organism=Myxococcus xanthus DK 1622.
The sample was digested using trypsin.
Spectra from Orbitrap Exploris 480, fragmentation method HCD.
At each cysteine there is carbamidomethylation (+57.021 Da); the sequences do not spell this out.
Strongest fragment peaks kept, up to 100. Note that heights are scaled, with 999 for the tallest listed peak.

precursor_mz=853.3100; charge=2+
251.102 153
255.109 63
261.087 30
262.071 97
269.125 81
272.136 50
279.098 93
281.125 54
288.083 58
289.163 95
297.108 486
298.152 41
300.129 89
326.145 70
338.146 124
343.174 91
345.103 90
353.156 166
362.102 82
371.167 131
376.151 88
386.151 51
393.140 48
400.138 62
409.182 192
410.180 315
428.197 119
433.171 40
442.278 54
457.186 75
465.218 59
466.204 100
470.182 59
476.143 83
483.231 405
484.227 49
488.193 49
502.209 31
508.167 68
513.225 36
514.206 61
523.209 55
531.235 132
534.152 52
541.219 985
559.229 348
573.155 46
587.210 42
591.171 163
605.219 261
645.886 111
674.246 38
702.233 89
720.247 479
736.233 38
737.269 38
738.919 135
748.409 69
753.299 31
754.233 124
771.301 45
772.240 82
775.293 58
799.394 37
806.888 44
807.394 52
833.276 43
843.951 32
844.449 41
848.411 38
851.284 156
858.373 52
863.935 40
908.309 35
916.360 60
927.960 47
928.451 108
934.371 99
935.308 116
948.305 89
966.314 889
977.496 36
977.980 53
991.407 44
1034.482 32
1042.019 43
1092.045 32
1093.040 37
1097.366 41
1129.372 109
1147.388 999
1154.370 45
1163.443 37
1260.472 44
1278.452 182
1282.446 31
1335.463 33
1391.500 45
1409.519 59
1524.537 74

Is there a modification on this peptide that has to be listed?
No, none to report.

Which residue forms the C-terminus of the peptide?
Y, tyrosine.

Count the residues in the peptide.
The peptide has 18 residues.

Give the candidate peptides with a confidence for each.
1. GGGAGAGMPDYGGDDMDY: confident

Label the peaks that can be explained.
297.108 (y2) | 772.240 (y7) | 935.308 (y8) | 1147.388 (y10) | 1335.463 (y12) | 300.129 (b5) | 371.167 (b6) | 559.229 (b8) | 771.301 (b10) | 934.371 (b11) | 991.407 (b12) | 1163.443 (b14) | 1278.452 (b15) | 1409.519 (b16) | 1524.537 (b17) | 279.098 (y2-H2O) | 754.233 (y7-H2O) | 1129.372 (y10-H2O) | 353.156 (b6-H2O) | 410.180 (b7-H2O) | 541.219 (b8-H2O) | 753.299 (b10-H2O) | 916.360 (b11-H2O) | 1260.472 (b15-H2O) | 1391.500 (b16-H2O) | 272.136 (a5) | 343.174 (a6) | 531.235 (a8) | 288.083 (int. GDD) | 345.103 (int. GGDD) | 362.102 (int. DDM) | 376.151 (int. PDY) | 393.140 (int. DYGG) | 433.171 (int. PDYG) | 605.219 (int. PDYGGD)

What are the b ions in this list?
b5, b6, b8, b10, b11, b12, b14, b15, b16 and b17.

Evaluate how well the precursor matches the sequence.
Theoretical m/z 853.3089; mass error +1.3 ppm.

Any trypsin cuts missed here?
No missed sites.